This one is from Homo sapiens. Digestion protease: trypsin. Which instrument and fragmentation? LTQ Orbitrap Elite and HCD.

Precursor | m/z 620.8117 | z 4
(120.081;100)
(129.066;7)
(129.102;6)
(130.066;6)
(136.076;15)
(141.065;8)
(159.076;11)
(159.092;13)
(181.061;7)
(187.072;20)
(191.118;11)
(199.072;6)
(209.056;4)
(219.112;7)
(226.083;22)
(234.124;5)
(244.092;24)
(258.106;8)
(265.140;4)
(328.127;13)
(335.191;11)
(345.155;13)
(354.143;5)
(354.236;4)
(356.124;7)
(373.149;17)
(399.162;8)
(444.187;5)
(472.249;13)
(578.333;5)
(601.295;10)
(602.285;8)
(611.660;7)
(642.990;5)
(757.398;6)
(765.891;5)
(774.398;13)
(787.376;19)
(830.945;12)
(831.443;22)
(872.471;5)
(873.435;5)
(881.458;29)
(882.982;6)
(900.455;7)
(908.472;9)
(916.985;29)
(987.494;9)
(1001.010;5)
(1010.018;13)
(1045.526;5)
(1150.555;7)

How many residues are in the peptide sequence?
A total of 21 residues.

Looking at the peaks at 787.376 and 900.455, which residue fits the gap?
For a gap of 113.079, the match is leucine or isoleucine (L/I), with residue mass 113.084.

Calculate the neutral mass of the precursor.
2479.218 Da, the result of (m/z minus 1.00728) times 4.

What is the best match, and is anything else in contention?
ENFAGEATLQRIYSLWEHSTK, near certain

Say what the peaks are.
F immonium at 120.081; y15++ at 916.985; y14++ at 881.458; b2 at 244.092; b2-H2O at 226.083; y13++ isotope at 831.443; internal GE at 187.072; y6 at 787.376; b3-H2O at 373.149; Y immonium at 136.076; y4 at 472.249; y12++ at 774.398; y3-H2O++ at 159.092; y17++ at 1010.018; y13++ at 830.945; internal GE-CO at 159.076; internal FA-CO at 191.118; y3 at 335.191; y5 at 601.295; y8 at 987.494; y15-NH3++ at 908.472; internal AGE at 258.106; internal AG at 129.066; y9 at 1150.555; y15+++ at 611.660; y7 at 900.455; internal FA at 219.112; y1-H2O at 129.102; b4-H2O at 444.187; y12-NH3++ at 765.891; y14-H2O++ at 872.471; internal EHS at 354.143; y18++ at 1045.526; y17-H2O++ at 1001.010

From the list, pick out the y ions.
y3, y4, y5, y6, y7, y8, y9, y12, y13, y14, y15, y17 and y18.

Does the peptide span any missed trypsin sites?
1, on the C-terminal side of R11.

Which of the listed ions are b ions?
b2.